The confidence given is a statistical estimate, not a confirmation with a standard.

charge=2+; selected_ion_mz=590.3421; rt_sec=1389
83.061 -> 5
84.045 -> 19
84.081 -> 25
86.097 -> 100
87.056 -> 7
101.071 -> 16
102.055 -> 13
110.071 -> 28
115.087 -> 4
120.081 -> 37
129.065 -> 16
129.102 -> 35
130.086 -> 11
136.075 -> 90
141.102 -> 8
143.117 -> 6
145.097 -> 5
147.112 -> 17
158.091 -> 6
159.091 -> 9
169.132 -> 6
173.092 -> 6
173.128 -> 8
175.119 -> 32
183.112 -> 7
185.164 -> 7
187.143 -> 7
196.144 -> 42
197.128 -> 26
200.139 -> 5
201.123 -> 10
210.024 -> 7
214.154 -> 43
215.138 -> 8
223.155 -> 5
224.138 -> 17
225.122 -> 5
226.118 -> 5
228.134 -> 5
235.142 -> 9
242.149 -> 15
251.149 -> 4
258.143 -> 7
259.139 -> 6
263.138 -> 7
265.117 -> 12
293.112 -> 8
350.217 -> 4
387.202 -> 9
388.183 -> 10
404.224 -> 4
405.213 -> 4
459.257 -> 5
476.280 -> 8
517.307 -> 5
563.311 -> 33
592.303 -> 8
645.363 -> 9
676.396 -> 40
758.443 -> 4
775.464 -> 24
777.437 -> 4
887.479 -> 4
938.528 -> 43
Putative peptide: QIYVISTVTR [near certain, 99%]
Elemental formula: C53H90N14O16 | Calculated mass: 1178.6659 Da | Precursor error: +3.2 ppm | Share of listed intensity explained: 58% | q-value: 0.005 | Taxon: Homo sapiens | Observed mass: 1178.670 Da
Interpreted peaks:
84.05	Imm-Q-NH3
86.10	Imm-L/I
101.07	a1+
136.08	Imm-Y
158.09	y1-NH3+
173.13	internal IS-CO
175.12	y1+
183.11	internal IS-H2O
201.12	internal IS
214.15	a2+
224.14	b2-H2O+
225.12	b2-NH3+
235.14	internal YV-CO
242.15	b2+
259.14	y2-NH3+
263.14	internal YV
387.20	b3-H2O+
388.18	b3-NH3+
405.21	b3+
459.26	y4-NH3+
476.28	y4+
517.31	y9-H2O++
563.31	y5+
676.40	y6+
758.44	y7-NH3+
775.46	y7+
887.48	b8-NH3+
938.53	y8+

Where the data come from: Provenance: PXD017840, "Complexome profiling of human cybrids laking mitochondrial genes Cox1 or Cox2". Biological source: Homo sapiens. Recorded for this sample: run type: fraction series; strain: 143B osteosarcoma-derived cybrid; genotype: lacking mitochondrial MT-CO2 (Cox2); extract: blue-native gel slice, in-gel tryptic digest; fraction: 32. The digest was prepared with trypsin. Spectra were recorded on Q Exactive using HCD fragmentation.